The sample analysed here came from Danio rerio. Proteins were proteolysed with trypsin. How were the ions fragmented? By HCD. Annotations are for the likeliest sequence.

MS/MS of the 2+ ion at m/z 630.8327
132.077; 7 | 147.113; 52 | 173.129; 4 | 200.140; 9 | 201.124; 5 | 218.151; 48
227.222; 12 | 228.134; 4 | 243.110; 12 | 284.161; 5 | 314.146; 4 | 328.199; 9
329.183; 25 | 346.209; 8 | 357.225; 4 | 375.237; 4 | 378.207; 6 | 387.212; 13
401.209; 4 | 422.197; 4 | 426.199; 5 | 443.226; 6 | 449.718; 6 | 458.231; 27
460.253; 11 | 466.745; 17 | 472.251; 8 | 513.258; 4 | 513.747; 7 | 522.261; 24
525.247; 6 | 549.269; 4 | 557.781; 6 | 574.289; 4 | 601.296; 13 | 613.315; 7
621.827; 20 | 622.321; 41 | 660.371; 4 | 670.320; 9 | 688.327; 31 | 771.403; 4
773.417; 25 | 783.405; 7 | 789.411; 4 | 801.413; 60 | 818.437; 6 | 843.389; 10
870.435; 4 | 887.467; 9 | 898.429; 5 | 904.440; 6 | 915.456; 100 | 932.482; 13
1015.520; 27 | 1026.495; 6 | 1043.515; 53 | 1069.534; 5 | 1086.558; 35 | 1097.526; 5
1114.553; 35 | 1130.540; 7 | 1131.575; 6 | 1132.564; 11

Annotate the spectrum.
y1 at 147.113, a2 at 173.129, y2-H2O at 200.140, b2 at 201.124, y2 at 218.151, internal-LN at 228.134, internal-NQ at 243.110, internal-NQA at 314.146, y3-H2O at 328.199, y3-NH3 at 329.183, y3 at 346.209, b3 at 357.225, b7++ at 401.209, y4-NH3 at 443.226, b8-NH3++ at 449.718, b8++ at 458.231, y4 at 460.253, b4 at 472.251, b9-H2O++ at 513.258, b9-NH3++ at 513.747, b9++ at 522.261, b10-NH3++ at 549.269, b10++ at 557.781, y10++ at 574.289, b5 at 601.296, p-H2O++ at 621.827, p-NH3++ at 622.321, y6 at 660.371, b6-H2O at 670.320, b6 at 688.327, y7-H2O at 771.403, a7 at 773.417, b7-H2O at 783.405, y7 at 789.411, b7 at 801.413, b8-NH3 at 898.429, y8 at 904.440, b8 at 915.456, a9 at 1015.520, b9-NH3 at 1026.495, b9 at 1043.515, a10 at 1086.558, b10-NH3 at 1097.526, b10 at 1114.553, y10-NH3 at 1130.540

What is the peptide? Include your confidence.
LSRDESLNQAK
Confidence: 99%

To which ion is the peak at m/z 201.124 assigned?
m/z 201.124 is due to b2, that is, the first 2 residues (LS), charge 1+.

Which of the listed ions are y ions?
y1, y2, y3, y4, y6, y7, y8 and y10.

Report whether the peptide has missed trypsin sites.
1, C-terminal to R3.

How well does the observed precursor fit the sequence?
The calculated m/z equals 630.8308; accordingly, the error equals +3.1 ppm.